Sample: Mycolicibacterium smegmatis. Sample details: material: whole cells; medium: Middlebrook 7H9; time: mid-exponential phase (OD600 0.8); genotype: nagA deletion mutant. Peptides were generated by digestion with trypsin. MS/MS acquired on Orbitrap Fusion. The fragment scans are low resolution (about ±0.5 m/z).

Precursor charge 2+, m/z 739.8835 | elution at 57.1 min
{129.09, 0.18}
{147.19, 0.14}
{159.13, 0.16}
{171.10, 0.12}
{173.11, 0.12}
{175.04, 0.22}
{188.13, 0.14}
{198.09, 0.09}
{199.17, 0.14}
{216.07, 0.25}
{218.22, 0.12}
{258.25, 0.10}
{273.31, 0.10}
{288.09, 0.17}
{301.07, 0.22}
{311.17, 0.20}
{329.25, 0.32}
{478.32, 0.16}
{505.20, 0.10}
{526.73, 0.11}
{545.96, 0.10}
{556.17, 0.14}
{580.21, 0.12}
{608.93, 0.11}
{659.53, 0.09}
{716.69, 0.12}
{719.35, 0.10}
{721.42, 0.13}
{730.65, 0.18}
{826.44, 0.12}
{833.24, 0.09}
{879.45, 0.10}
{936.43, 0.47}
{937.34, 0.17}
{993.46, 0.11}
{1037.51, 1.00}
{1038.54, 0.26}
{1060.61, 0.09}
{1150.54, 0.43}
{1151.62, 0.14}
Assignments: 1037.51 y11; 936.43 y10; 1150.54 y12; 329.25 b3; 1038.54 y11 M+1; 216.07 b2; 175.04 y1; 301.07 a3; 311.17 b3-H2O; 937.34 y10 M+1; 478.32 y4; 188.13 a2; 1151.62 y12 M+1; 199.17 b2-NH3; 721.42 y7; 879.45 y9; 198.09 b2-H2O
Interpretation: NTLITGSAGGEFGVR
Est. probability: 0.99
Mods: none; Molecular formula: C63H103N19O22; Theoretical neutral mass: 1477.7525 Da; Cleavages seen: 8 of 14; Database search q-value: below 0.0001; Taxon: Mycolicibacterium smegmatis; Stretches of unproven order: N1-T2, S7-A8, G9-E11, F12-V14